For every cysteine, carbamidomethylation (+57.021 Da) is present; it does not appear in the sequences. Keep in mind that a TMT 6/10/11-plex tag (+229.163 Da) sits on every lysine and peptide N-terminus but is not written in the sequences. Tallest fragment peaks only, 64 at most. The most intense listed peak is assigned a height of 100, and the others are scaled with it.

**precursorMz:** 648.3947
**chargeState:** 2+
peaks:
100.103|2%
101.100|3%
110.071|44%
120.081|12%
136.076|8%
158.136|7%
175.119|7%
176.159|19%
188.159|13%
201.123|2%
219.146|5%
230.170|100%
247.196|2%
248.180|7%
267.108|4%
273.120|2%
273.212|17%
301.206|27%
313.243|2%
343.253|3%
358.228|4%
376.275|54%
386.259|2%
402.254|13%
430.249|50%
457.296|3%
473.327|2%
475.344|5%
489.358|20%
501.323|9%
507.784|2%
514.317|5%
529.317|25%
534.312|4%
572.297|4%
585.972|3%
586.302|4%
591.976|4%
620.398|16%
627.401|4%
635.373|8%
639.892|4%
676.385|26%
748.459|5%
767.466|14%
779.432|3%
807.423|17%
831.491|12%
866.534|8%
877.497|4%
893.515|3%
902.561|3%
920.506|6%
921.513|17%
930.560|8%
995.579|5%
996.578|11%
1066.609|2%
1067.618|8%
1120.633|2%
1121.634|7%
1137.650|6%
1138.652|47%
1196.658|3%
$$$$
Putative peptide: AEVFMIK - 99%
Molecular formula: C55[13C]8H104N10[15N]2O14S
Error: +1.8 ppm
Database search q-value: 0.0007
Protein match: Uncharacterized protein (NEMVEDRAFT_v1g174172, A7STJ8)
Precursor neutral mass: 1294.775 Da
Peak identities: 120.081 (F immonium); 230.170 (whole tag); 273.212 (a1); 301.206 (b1); 376.275 (y1); 402.254 (a2); 430.249 (b2); 489.358 (y2); 501.323 (a3); 529.317 (b3); 620.398 (y3); 676.385 (b4); 767.466 (y4); 779.432 (a5); 807.423 (b5); 866.534 (y5); 920.506 (b6); 995.579 (y6)

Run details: Material from Nematostella vectensis was analysed. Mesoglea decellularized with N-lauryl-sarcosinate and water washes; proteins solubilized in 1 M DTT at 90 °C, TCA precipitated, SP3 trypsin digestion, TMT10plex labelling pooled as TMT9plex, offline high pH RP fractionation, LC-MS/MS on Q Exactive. The sample: material: decellularized mesoglea (extracellular matrix). Enzymatic digestion was performed using trypsin. The instrument used was Q Exactive.